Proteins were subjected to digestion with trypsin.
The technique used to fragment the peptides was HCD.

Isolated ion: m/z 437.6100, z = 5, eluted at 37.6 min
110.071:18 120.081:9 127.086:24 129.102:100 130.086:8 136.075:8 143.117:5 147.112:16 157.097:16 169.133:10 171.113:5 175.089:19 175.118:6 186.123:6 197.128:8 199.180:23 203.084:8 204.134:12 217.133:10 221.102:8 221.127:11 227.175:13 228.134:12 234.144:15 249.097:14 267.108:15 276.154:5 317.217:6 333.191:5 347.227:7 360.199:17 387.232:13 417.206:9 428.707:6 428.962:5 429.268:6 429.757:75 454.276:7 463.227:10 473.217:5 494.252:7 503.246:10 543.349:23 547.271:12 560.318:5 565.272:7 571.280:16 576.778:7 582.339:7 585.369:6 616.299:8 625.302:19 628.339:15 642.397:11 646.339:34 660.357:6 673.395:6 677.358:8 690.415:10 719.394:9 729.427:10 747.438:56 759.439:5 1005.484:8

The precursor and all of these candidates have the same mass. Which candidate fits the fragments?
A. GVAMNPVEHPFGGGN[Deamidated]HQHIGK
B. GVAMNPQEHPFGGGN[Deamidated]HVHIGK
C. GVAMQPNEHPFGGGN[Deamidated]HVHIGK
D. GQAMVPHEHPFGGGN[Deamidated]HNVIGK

GVAMNPVEHPFGGGN[Deamidated]HQHIGK, labeled A.

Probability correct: 90%
What each peak is: 147.112 -> y1 +K | 204.134 -> y2 +G | 317.217 -> y3 +I | 454.276 -> y4 +H | 582.339 -> y5 +Q | 719.394 -> y6 +H | 360.199 -> y6 2+ | 1005.484 -> y10 | 503.246 -> y10 2+ | 576.778 -> y11 2+ +F | 625.302 -> y12 2+ +P | 417.206 -> y12 3+ | 571.280 -> y16 3+ | 157.097 -> b2 +GV | 228.134 -> b3 +A | 473.217 -> b5 +MN | 130.086 -> y1-NH3 | 186.123 -> y2-H2O | 129.102 -> a2 | 463.227 -> int(PVEH) | 110.071 -> immonium H | 120.081 -> immonium F